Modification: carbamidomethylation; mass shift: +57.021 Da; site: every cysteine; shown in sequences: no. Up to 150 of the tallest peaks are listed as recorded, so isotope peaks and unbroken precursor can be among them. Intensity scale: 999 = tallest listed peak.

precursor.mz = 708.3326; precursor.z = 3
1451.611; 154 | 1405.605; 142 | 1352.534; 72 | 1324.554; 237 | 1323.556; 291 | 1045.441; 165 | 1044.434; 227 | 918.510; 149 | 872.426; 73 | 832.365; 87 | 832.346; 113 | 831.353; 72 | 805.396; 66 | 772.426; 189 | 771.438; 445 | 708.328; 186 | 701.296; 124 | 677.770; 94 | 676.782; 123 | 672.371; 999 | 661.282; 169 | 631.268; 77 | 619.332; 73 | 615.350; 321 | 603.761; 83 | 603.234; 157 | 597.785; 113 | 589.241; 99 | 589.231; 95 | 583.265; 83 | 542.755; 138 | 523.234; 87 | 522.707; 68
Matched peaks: 615.350: y6; 672.371: y7; 771.438: y8; 918.510: y9; 831.353: b9; 523.234: b11^2+; 603.234: b12^2+; 1352.534: b13; 676.782: b13^2+; 1451.611: b14; 1324.554: a13; 708.328: precursor^3+
ID: GTKGADGDEVDCFVGPNLGSK, fairly high
Formula: C88H139N25O34S | Monoisotopic mass: 2121.9637 Da | Precursor mass error: +5.8 ppm | Intensity explained: 54% | Bonds covered: 6 of 20 | Protein match: Uncharacterized protein (A0A6M4B9T0) | Neutral mass: 2121.976 Da

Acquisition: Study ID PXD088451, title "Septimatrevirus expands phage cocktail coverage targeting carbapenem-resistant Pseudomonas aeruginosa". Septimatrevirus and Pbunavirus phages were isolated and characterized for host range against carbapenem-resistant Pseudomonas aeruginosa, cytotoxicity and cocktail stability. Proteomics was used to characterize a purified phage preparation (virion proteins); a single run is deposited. The digest was prepared with trypsin. Instrument used: timsTOF HT.